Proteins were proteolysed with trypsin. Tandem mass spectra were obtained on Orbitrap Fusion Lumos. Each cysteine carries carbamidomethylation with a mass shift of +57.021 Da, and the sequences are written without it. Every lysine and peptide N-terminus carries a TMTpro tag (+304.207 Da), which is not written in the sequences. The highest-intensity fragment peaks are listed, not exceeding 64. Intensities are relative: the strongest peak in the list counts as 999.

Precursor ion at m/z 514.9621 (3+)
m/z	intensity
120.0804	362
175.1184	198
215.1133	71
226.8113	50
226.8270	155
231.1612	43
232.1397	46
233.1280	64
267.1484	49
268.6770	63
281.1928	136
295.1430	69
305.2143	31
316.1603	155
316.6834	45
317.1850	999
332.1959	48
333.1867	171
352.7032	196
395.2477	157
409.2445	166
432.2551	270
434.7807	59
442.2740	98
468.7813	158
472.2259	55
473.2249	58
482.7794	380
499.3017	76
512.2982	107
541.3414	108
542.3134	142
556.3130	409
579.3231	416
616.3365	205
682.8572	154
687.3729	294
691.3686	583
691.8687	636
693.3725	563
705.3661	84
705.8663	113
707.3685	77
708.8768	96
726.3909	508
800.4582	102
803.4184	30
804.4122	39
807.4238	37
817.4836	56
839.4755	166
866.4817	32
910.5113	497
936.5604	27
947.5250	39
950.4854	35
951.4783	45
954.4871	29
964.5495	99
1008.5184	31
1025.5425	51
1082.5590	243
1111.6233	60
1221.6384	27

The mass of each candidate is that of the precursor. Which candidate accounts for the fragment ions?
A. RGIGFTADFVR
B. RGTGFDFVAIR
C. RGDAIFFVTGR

Option C, RGDAIFFVTGR.

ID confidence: confident, 99%
Fragment ions:
  120.0804 immonium F
  175.1184 y1
  215.1133 y2-NH3
  231.1612 b1++
  232.1397 y2
  267.1484 internal FF-CO
  295.1430 internal FF
  305.2143 intact tag
  316.1603 y3-NH3
  317.1850 b3++
  332.1959 internal AIF
  333.1867 y3
  352.7032 b4++
  409.2445 b5++
  432.2551 y4
  482.7794 b6++
  556.3130 b7++
  579.3231 y5
  616.3365 b3-NH3
  687.3729 b4-NH3
  726.3909 y6
  800.4582 b5-NH3
  817.4836 b5
  839.4755 y7
  910.5113 y8
  936.5604 a6
  947.5250 b6-NH3
  964.5495 b6
  1008.5184 y9-NH3
  1025.5425 y9
  1082.5590 y10
  1111.6233 b7